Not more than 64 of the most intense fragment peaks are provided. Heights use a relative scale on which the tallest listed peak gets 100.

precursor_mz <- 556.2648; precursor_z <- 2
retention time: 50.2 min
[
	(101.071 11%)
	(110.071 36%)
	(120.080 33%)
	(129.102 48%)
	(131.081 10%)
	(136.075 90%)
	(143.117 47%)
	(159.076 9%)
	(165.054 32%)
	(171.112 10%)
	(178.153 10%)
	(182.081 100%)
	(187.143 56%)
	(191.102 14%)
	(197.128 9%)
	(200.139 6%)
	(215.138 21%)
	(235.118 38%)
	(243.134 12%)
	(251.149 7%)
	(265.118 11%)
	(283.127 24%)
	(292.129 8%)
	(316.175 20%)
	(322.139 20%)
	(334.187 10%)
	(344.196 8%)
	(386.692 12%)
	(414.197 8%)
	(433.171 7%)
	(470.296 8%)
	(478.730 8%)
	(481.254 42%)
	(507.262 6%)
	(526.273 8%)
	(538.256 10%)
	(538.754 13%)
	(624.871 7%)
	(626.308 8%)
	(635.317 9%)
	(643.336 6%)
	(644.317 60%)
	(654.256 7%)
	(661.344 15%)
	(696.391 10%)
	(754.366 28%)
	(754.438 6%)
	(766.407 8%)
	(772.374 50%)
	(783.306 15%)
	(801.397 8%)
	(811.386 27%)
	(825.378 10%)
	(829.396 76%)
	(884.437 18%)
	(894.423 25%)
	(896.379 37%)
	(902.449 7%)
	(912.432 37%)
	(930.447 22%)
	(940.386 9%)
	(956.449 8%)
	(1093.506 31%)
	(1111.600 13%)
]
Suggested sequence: HPVFYQGTY - 0.99
Modified residues: none
Elemental formula: C54H70N12O14
Calculated monoisotopic mass: 1110.5134 Da
Error: +1.4 ppm
Share of listed intensity explained: 61%
Source protein: FAS-associated factor 2 (FAF2, Q96CS3)
Location: 151-159
Measured neutral mass: 1110.515 Da
Residues whose order the peaks leave open: H1-P2
Ions assigned:
182.081 y1
136.075 imm Y
829.396 b7
644.317 b5
772.374 b6
481.254 b4
235.118 b2
912.432 b8-18
110.071 imm H
120.080 imm F
754.366 b6-18
811.386 b7-18
283.127 y2
930.447 b8
316.175 b3-18
322.139 y3-18
386.692 b6(2+)
265.118 y2-18
101.071 imm Q
334.187 b3
131.081 GT-28 internal
635.317 PVFYQ internal
197.128 PV internal
159.076 GT internal
344.196 PVF internal
626.308 b5-18
801.397 a7
956.449 y8-18
292.129 YQ internal
902.449 a8
507.262 PVFY internal

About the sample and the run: Experimental condition: organism: Homo sapiens infected with Mycobacterium bovis BCG; strain: THP-1; material: macrophage-like cells (PMA-differentiated); treatment: infection with BCG-GFP; extract: HLA class I-bound peptides (W6/32 immunoprecipitation); fraction: pooled odd HPLC fractions. Keep in mind that nobody digested this sample with a protease before measuring it. Instrument for these spectra: Orbitrap Fusion Lumos.